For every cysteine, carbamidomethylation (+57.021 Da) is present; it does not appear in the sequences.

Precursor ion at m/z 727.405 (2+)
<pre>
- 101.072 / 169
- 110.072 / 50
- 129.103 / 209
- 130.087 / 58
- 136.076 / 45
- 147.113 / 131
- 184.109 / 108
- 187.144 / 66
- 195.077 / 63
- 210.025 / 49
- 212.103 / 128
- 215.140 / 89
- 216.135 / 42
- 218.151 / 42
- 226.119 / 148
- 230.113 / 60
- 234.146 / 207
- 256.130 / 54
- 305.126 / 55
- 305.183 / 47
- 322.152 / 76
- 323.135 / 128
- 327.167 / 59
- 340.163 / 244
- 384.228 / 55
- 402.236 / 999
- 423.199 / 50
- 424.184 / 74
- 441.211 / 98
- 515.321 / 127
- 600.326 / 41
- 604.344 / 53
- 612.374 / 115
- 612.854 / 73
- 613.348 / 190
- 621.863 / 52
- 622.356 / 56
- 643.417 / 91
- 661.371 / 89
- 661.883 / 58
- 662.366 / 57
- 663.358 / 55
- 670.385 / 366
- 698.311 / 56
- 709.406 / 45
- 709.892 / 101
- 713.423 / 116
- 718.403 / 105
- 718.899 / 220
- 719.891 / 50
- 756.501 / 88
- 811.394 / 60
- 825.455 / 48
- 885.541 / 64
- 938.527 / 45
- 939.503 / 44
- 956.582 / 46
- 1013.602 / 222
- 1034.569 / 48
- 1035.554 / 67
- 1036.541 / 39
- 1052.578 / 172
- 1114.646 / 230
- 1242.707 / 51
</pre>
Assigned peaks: 147.11: y1, 234.15: y2, 305.18: y3, 402.24: y4, 515.32: y5, 643.42: y6, 756.50: y7, 885.54: y8, 956.58: y9, 1013.60: y10, 1114.65: y11, 1242.71: y12, 621.86: y12(2+), 670.39: y13(2+), 212.10: b2, 340.16: b3, 441.21: b4, 698.31: b7, 811.39: b8, 1052.58: b10, 129.10: y1-H2O, 130.09: y1-NH3, 216.14: y2-H2O, 384.23: y4-H2O, 612.85: y12-H2O(2+), 613.35: y12-NH3(2+), 195.08: b2-NH3, 322.15: b3-H2O, 323.14: b3-NH3, 423.20: b4-H2O, 424.18: b4-NH3, 1034.57: b10-H2O, 1035.55: b10-NH3, 184.11: a2, 718.40: prec-H2O(2+), 718.90: prec-NH3(2+), 226.12: int. PQ, 230.11: int. QT, 256.13: int. PAS, 327.17: int. PQT, 101.07: Imm-Q
Top candidate: NPQTGAEIKIPASK 99%
Calculated monoisotopic mass: 1452.7936 Da
Bonds covered: 13 of 13
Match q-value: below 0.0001
Measured neutral mass: 1452.795 Da
Stretches of unproven order: none

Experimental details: Proteins were cut into peptides with trypsin. Fragmentation by HCD; spectra measured on Q Exactive HF-X.